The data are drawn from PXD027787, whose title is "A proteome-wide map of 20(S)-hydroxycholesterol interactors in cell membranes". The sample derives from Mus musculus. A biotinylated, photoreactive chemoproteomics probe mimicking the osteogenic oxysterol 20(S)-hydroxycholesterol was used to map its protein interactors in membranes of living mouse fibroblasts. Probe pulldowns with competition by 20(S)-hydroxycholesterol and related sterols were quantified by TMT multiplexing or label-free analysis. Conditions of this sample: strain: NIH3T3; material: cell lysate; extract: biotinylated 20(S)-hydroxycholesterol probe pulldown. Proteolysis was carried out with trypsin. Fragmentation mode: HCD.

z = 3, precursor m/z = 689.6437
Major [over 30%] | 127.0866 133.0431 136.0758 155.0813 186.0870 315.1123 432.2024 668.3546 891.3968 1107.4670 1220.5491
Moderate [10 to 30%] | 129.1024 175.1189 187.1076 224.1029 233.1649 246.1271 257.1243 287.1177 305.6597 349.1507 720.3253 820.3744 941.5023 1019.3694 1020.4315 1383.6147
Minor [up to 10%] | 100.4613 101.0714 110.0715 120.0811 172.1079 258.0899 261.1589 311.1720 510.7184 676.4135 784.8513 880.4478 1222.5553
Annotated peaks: y1 (175.1189); y3 (432.2024); y5 (720.3253); y7 (891.3968); y8 (1020.4315); y8^2+ (510.7184); y9 (1107.4670); y10 (1220.5491); y11 (1383.6147); y13^2+ (784.8513); y14^2+ (820.3744); b2 (155.0813); b3 (315.1123); a2 (127.0866); a3 (287.1177); internal GQ (186.0870); internal AGQ (257.1243); internal PC(cam) (258.0899); internal GQY (349.1507); Q immonium (101.0714); C(cam) immonium (133.0431); Y immonium (136.0758)
Proposed sequence: GPC(cam)LAGQYLSEGNC(cam)KPC(cam)R
Conf.: confident, 99%
Formula: C84H135N27O28S3 | Precursor mass error: -1.9 ppm | Intensity explained: 75% | Bonds covered: 12 of 17 | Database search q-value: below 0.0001 | Protein match: Tumor necrosis factor receptor superfamily member 10B (Tnfrsf10b, Q9QZM4) | Protein's organism: Mus musculus | Neutral mass: 2065.909 Da